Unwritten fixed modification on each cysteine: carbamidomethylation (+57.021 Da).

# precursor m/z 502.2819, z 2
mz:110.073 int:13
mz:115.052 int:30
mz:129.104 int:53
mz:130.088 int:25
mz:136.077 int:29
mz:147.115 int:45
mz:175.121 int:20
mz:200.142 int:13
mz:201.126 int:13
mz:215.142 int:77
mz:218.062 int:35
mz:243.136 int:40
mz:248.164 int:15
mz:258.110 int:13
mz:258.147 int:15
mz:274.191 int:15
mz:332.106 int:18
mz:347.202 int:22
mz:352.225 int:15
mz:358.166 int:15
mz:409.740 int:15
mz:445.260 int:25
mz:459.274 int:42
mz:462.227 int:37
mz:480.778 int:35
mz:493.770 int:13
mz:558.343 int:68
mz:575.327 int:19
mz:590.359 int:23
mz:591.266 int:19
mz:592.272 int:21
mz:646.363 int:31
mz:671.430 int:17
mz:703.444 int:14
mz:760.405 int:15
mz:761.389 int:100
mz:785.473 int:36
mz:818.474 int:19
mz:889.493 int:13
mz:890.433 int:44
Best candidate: (carb)-AADIKDVTK
Reliability: 0.85
Modified residues: carbamylation on the N-terminus
Calculated monoisotopic mass: 1002.5346 Da
Intensity explained: 26%
Cleavages seen: 6 of 8
Order not shown by the fragments: K5-V7
Peaks accounted for: 115.052 b1; 129.104 y1-H2O; 130.088 y1-NH3; 147.115 y1; 248.164 y2; 352.225 y6²⁺; 409.740 y7²⁺; 445.260 y8²⁺; 493.770 parent-NH3²⁺; 590.359 y5; 703.444 y6; 818.474 y7

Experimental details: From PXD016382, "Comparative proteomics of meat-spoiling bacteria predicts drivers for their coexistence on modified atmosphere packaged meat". Conditions of this sample: material: bacterial cells; medium: meat simulation medium; time: exponential growth phase. Enzyme: trypsin. MS2 spectra: HCD, acquired on Q Exactive HF-X.